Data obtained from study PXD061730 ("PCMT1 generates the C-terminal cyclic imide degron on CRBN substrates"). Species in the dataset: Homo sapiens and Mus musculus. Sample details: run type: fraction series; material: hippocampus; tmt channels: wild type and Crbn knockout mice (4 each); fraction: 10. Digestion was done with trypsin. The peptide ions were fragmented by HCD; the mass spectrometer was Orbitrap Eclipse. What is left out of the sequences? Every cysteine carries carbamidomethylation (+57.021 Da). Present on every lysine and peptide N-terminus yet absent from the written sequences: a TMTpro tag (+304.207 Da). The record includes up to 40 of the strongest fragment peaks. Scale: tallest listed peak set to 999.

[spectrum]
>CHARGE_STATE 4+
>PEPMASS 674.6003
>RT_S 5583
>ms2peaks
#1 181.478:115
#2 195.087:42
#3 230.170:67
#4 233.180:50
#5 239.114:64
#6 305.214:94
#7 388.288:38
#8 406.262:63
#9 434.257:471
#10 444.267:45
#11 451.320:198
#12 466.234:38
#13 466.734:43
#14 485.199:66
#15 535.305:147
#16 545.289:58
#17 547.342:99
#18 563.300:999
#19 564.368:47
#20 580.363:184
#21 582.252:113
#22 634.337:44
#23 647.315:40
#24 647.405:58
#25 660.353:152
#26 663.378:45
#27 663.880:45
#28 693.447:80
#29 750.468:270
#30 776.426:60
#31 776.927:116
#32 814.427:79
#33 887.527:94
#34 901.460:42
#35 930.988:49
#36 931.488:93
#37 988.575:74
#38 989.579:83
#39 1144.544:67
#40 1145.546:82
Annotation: y1 451.320; y2 580.363; y3 693.447; y4 750.468; y5 887.527; y5^2 444.267; y6 988.575; y9^2 663.378; y11^2 776.426; b1 434.257; b2 563.300; b3 660.353; b5 814.427; b6 901.460; b8 1144.544; b2-H2O 545.289; a1 406.262; a2 535.305; internal-HG 195.087; internal-HT 239.114; internal-PGSQD 485.199; internal-PPGSQD 582.252; cleaved tag 305.214; y9^2 isotope 663.880; y6 isotope 989.579; b8 isotope 1145.546
Call: EEPPGSQDPEHTVTHGLEK, probability 0.99
Modifications: only the fixed ones
Formula: C104[13C]14H185N27[15N]4O40
Explained intensity: 81%
Cleavages seen: 13 of 18
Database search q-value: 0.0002
Stretches of unproven order: P4-G5, Q7-D8, P9-E10, H11-V13